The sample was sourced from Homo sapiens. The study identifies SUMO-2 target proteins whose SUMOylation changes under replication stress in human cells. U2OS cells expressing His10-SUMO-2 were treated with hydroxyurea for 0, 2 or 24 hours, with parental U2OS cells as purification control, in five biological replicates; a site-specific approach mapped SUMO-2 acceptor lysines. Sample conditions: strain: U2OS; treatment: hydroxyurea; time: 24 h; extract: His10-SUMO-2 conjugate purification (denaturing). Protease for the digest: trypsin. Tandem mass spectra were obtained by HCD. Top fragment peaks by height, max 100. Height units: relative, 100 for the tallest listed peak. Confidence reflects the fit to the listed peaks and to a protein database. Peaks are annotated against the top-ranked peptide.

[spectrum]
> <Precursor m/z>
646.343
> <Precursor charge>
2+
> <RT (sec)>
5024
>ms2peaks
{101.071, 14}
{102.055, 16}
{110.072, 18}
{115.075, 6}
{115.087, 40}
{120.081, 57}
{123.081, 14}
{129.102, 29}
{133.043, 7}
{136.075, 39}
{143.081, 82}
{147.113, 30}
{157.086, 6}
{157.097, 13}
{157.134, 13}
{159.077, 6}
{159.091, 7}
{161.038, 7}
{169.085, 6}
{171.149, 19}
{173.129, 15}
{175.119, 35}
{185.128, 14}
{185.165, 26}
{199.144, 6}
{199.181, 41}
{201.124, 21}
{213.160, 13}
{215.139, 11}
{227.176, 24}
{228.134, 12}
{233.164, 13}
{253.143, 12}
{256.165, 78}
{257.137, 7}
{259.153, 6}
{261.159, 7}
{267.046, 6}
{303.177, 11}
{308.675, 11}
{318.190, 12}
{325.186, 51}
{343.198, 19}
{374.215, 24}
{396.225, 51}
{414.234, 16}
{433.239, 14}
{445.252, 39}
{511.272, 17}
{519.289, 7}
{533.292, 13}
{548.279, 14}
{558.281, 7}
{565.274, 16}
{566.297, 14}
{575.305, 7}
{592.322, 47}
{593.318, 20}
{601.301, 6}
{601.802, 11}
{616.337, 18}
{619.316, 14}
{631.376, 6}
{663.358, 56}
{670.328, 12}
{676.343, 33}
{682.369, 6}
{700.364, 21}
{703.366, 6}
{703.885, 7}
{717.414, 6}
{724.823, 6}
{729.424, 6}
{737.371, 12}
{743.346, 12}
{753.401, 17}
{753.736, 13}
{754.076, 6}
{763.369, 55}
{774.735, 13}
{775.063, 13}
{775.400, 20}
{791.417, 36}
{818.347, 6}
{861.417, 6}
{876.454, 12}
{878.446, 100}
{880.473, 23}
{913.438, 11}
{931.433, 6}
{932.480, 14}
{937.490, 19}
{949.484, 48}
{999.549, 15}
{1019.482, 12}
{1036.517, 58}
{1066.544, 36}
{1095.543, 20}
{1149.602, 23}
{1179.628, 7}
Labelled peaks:
- 175.119: y1 +R
- 303.177: y2 +Q
- 374.215: y3 +A
- 445.252: y4 +A
- 592.322: y5 +F
- 663.358: y6 +A
- 791.417: y7 +Q
- 878.446: y8 +S
- 949.484: y9 +A
- 1036.517: y10 +S
- 1149.602: y11 +L
- 575.305: y11^2
- 143.081: b1 +(carb)-V
- 256.165: b2 +L
- 343.198: b3 +S
- 414.234: b4 +A
- 700.364: b7 +SQA
- 861.417: y8-NH3
- 1019.482: y10-NH3
- 566.297: y11-H2O^2
- 325.186: b3-H2O
- 396.225: b4-H2O
- 115.087: a1
- 159.077: int(SA)
- 173.129: int(LS-CO)
- 201.124: int(LS)
- 101.071: immonium Q
- 120.081: immonium F
ID: (carb)-VLSASQAFAAQR (0.99)
Modifications: carbamylation on the N-terminus | Chemical formula: C55H90N18O18 | Calculated mass: 1290.6680 Da | Intensity explained: 49% | Cleavages seen: 11 of 11 | Protein match: 1-acyl-sn-glycerol-3-phosphate acyltransferase epsilon (AGPAT5, Q9NUQ2) | Observed mass: 1290.671 Da | Order not shown by the fragments: none